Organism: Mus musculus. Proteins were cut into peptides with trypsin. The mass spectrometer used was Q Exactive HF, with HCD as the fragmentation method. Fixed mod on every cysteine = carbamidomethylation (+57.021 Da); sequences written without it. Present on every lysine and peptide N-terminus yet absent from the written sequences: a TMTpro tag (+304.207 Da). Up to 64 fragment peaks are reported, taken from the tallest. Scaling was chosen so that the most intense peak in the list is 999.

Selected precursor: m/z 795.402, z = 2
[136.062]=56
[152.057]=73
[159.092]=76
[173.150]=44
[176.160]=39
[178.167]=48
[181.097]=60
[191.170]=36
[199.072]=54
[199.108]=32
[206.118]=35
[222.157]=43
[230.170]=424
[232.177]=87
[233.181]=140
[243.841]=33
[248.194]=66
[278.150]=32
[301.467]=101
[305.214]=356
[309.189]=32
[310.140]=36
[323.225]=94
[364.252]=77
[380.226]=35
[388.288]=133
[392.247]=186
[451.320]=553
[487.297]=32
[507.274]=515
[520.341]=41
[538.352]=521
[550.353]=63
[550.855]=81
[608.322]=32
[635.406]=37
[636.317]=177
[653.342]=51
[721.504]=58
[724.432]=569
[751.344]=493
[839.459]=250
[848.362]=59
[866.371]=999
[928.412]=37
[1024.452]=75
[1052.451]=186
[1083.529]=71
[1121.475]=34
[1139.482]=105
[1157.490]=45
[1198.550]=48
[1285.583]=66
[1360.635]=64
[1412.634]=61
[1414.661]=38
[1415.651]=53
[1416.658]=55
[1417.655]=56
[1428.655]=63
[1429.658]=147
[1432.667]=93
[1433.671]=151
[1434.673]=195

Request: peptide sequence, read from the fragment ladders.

For precursor m/z 795.402 and charge 2+: neutral mass 1588.789 Da.

In the y series, reading runs from the C-terminus and begins at water plus a proton (19.018):
y1 451.320: +432.302 = K(+304.21)
y2 538.352: +87.032 = S
y3 724.432: +186.080 = W
y4 839.459: +115.027 = D
y6 1083.529: +244.070 = a gap that could be D + E, or M(+15.99) + P
y7 1198.550: +115.021 = D
Subtracting the last y ion from MH+: 391.25 = S with the terminal +304.21

Starting from a proton (1.007), the b series reads from the N-terminus:
b1 392.247: +391.240 = S with the terminal +304.21
b2 507.274: +115.027 = D
b3 636.317: +129.043 = E
b4 751.344: +115.027 = D
b5 866.371: +115.027 = D
b6 1052.451: +186.080 = W
b7 1139.482: +87.031 = S
Gap between the last b ion and the whole peptide (MH+, less water): 432.30 = K(+304.21)

Peptide match SDEDDWSK; calc. mass 1588.787 Da.

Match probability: 99%
Annotation: 159.092 [imm W], 305.214 [intact tag], 364.252 [a1], 392.247 [b1], 451.320 [y1], 507.274 [b2], 520.341 [y2-H2O], 538.352 [y2], 608.322 [a3], 636.317 [b3], 724.432 [y3], 751.344 [b4], 839.459 [y4], 848.362 [b5-H2O], 866.371 [b5], 1024.452 [a6], 1052.451 [b6], 1083.529 [y6], 1121.475 [b7-H2O], 1139.482 [b7], 1198.550 [y7]